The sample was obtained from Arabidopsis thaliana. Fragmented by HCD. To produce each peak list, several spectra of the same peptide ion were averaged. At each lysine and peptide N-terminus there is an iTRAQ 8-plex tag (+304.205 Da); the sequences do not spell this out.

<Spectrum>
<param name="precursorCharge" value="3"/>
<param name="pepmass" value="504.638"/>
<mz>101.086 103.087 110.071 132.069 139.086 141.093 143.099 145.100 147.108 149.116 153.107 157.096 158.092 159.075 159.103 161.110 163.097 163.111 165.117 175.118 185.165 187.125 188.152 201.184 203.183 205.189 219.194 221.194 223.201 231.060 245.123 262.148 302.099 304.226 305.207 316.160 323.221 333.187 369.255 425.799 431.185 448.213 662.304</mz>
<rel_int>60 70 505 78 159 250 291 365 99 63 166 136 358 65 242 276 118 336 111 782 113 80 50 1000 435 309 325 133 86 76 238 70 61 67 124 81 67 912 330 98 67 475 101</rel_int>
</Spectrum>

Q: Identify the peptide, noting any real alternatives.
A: KLVDDASR
How sure: 99%

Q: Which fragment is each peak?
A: {"175.12": "y1 +R", "262.15": "y2 +S", "333.19": "y3 +A", "448.21": "y4 +D", "662.30": "y6 +VD", "369.26": "b1^2 +K", "425.80": "b2^2 +L", "158.09": "y1-NH3", "245.12": "y2-NH3", "316.16": "y3-NH3", "431.19": "y4-NH3", "302.10": "internal DDA", "305.21": "intact tag"}

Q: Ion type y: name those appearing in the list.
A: y1, y2, y3, y4 and y6.